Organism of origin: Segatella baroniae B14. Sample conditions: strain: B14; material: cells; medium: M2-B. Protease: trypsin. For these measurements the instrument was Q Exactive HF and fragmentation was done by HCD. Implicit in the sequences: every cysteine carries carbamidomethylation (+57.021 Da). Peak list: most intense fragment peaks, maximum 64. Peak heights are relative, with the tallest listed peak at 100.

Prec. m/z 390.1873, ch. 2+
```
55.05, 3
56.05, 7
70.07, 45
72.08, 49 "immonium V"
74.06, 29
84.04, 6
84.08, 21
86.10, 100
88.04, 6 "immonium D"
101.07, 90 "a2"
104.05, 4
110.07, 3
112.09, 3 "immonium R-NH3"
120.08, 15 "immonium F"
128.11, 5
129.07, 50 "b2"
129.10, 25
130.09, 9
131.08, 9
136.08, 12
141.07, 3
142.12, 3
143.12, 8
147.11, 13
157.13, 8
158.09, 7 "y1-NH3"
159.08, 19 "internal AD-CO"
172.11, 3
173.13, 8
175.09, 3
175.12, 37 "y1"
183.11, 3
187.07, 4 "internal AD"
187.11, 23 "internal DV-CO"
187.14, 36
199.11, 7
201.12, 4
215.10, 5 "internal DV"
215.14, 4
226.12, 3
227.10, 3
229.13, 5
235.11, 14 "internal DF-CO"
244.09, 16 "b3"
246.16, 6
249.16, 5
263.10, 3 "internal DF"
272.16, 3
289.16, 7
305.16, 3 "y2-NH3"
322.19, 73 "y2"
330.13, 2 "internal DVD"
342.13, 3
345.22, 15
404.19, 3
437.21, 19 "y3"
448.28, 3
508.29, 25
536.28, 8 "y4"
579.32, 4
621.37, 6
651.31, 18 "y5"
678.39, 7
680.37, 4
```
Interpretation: GADVDFR [98%]
Modifications: none
Molecular formula: C33H50N10O12
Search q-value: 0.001
Protein: Major outer membrane protein OmpA (PBR_1963, D8DWD3)
Residues: 181-187
Species: Segatella baroniae
Observed mass: 778.360 Da
Order not shown by the fragments: G1-A2